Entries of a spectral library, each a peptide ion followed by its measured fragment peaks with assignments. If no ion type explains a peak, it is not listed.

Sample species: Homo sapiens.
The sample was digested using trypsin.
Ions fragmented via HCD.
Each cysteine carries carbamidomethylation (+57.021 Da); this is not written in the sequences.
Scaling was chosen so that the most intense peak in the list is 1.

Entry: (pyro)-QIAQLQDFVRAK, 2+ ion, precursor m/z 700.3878
101.071	0.298 <imm Q>
120.081	0.373 <imm F>
129.102	0.374 <y1-18>
147.113	0.240 <y1>
197.128	0.236 <a2>
200.103	0.849 <internal AQ>
268.166	0.163 <a3>
296.160	0.474 <b3>
313.187	0.391 <internal IAQ>
370.206	0.096 <internal QLQ>
374.251	0.397 <y3>
424.218	0.897 <b4>
537.305	0.233 <b5>
543.803	0.171 <y9-18^2+>
544.298	0.152 <y9-17^2+>
620.389	0.654 <y5>
691.878	0.216 <precursor-17^2+>
735.414	0.628 <y6>
845.456	0.168 <y7-18>
863.473	1.000 <y7>
976.558	0.954 <y8>
Conf.: 99%

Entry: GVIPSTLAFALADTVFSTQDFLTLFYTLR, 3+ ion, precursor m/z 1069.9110
120.081	0.840 <imm F>
157.097	0.161 <b2>
175.119	0.151 <y1>
270.181	0.285 <b3>
288.203	0.134 <y2>
389.249	0.574 <y3>
432.171	0.129 <internal STQD>
470.260	0.331 <internal PSTLA>
552.313	0.616 <y4>
617.333	0.131 <internal PSTLAF>
699.383	0.792 <y5>
812.468	0.517 <y6>
913.517	1.000 <y7>
1026.590	0.544 <y8>
1173.665	0.363 <y9>
1288.683	0.641 <y10>
1416.732	0.154 <y11>
1517.774	0.143 <y12>
1518.789	0.151 <y12 iso1>
1604.820	0.444 <y13>
1751.880	0.452 <y14>
Conf.: 99%